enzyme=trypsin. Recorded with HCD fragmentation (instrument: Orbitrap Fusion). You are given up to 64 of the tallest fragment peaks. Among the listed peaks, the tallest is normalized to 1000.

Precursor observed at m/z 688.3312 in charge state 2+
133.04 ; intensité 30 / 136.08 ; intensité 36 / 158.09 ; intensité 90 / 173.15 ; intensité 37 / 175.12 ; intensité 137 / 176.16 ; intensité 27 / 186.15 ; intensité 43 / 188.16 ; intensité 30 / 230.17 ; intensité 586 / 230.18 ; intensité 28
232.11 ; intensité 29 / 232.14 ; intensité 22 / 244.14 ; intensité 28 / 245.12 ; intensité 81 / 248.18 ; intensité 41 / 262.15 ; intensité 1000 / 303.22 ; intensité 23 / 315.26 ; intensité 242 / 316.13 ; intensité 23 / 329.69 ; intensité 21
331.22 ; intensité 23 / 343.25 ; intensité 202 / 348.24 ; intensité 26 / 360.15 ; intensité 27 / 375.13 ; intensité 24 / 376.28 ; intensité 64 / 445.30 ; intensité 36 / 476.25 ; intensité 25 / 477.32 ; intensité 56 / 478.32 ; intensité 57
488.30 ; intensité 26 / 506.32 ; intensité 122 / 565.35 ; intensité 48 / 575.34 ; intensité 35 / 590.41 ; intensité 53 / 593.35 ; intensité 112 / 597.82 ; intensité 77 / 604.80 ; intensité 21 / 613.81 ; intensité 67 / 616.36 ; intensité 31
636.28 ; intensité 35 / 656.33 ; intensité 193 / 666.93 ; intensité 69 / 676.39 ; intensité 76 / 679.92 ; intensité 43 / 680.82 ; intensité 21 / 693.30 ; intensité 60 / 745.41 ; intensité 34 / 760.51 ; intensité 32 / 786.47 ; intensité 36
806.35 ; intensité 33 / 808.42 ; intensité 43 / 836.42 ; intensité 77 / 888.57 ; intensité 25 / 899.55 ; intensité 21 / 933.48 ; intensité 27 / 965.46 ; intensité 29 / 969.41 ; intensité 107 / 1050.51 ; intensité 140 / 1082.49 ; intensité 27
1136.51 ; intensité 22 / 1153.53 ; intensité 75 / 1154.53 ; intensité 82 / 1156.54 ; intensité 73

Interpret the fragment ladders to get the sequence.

Precursor m/z = 688.3312, charge = 2+, neutral mass = 1374.648 Da.

y ladder as read from the C-terminus, with water plus a proton (19.018) as the base:
y1 175.12: +156.10 = R
y2 262.15: +87.03 = S
y4 476.25: +214.10 = a gap (could be D + V, in either order)
y5 636.28: +160.03 = C(+57.02)
The last y ion falls 739.38 short of MH+, which corresponds to a gap that this step does not resolve

b ladder as read from the N-terminus, with a proton (1.007) as the base:
b1 343.25: +342.24 = L/I with the terminal +229.16
b2 506.32: +163.07 = Y
b3 593.35: +87.03 = S

Given the precursor mass, the b ion at 593.35 and the y ion at 636.28 break bonds that are 147.03 apart: M(+15.99)

Sequence with mass gaps: (tmt)-LYSM(ox)C(cam)[214.10]SR. I and L are not distinguished.

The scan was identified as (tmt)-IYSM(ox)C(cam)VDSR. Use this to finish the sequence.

214.10 Da is VD, whose residues add up to 214.095.
Whole peptide: calculated 1374.647 Da, measured 1374.648.

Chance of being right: 99%
Peak assignments: 262.15 = y2; 230.17 = cleaved tag; 315.26 = a1; 343.25 = b1; 656.33 = precursor-CH4SO^2; 1050.51 = b7-CH4SO; 175.12 = y1; 506.32 = b2; 593.35 = b3; 969.41 = y8-CH4SO; 158.09 = y1-NH3; 245.12 = y2-NH3; 836.42 = b5-CH4SO; 676.39 = b4-CH4SO; 478.32 = a2; 565.35 = a3; 136.08 = immonium Y; 575.34 = b3-H2O; 636.28 = y5; 806.35 = y7-CH4SO; 133.04 = immonium C(cam); 244.14 = y2-H2O; 360.15 = y3-NH3; 488.30 = b2-H2O; 476.25 = y4; 375.13 = internal C(cam)VD